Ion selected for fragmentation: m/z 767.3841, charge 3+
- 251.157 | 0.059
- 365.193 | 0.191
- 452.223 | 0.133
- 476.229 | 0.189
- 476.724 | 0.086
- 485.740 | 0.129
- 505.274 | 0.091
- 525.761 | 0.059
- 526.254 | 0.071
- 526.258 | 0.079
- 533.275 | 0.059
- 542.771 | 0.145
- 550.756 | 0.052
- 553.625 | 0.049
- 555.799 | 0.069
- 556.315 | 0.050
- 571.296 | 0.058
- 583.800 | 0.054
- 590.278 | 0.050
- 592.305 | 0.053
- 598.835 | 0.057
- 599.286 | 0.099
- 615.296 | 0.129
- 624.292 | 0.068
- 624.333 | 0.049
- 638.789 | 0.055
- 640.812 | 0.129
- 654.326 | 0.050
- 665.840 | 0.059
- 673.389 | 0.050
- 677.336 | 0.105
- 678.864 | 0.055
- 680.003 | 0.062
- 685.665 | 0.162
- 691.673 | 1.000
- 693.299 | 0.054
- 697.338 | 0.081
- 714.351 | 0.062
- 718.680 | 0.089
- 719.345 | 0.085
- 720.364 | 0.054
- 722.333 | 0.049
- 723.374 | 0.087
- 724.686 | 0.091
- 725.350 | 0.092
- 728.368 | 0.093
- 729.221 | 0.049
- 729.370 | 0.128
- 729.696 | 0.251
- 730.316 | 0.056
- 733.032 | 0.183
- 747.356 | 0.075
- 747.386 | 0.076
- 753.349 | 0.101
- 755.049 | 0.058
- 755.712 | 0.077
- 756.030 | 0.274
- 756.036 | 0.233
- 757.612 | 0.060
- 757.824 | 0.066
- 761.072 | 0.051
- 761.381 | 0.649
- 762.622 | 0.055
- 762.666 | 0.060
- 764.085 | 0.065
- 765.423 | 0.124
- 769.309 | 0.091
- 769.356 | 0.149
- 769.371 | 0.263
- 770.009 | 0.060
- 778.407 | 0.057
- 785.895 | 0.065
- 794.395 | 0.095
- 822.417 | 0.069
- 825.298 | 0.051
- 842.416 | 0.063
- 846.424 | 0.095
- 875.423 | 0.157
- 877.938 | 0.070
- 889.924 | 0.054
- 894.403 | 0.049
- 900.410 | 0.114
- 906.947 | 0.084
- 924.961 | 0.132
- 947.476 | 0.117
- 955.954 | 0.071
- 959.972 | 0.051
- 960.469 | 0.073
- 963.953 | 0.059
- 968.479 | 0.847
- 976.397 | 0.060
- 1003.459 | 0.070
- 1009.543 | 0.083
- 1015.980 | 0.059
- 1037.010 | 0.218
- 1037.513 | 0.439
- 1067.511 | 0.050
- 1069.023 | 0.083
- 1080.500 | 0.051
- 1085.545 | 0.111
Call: NIHSVYQQFVHTVENNKDK - secure
PTMs: none; Chemical formula: C101H154N30O32; Precursor error: -1.8 ppm; Share of listed intensity explained: 47%; Bonds covered: 14 of 18; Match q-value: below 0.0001; Measured neutral mass: 2299.130 Da; Order not fixed by the main ion series: E14-N16, K17-K19
Peak labels:
747.356  y6
846.424  y7
947.476  y8
542.771  y9(2+)
592.305  y10(2+)
665.840  y11(2+)
875.423  y14(2+)
924.961  y15(2+)
968.479  y16(2+)
1037.010  y17(2+)
691.673  y17(3+)
729.370  y18(3+)
365.193  b3
452.223  b4
714.351  b6
842.416  b7
485.740  b8(2+)
677.336  b11(2+)
955.954  b16(2+)
1067.511  y9-NH3
959.972  y16-NH3(2+)
533.275  b5-H2O
697.338  b6-NH3
550.756  b9-NH3(2+)
719.345  b12-NH3(2+)
889.924  b15-H2O(2+)
761.381  parent-H2O(3+)
960.469  y16-NH3(2+) M+1
1037.513  y17(2+) M+1

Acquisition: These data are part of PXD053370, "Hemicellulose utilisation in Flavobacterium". Organism: Flavobacterium sp. F52. Experimental condition: strain: DSM2064 (UW101); material: whole cells; medium: minimal A medium with xyloglucan. The proteins had been digested by trypsin. Instrument = Orbitrap Fusion.